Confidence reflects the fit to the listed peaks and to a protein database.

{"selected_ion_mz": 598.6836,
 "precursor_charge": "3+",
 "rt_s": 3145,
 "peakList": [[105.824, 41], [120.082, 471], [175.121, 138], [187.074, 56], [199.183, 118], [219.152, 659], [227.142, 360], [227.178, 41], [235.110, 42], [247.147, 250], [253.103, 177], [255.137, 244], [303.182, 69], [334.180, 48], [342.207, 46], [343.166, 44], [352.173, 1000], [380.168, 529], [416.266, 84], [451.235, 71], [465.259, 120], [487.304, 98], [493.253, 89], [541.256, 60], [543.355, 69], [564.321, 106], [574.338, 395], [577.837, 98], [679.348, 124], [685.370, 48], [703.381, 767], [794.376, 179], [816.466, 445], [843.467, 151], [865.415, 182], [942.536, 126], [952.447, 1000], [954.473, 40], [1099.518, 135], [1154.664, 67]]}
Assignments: no ion series assigned
Peptide candidates: unidentified
Measured neutral mass: 1793.029 Da

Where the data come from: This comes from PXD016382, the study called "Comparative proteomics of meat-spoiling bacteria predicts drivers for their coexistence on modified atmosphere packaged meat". Recorded for this sample: material: bacterial cells; medium: meat simulation medium; time: exponential growth phase. The protease here was trypsin. Instrument: Q Exactive HF-X (fragmentation by HCD).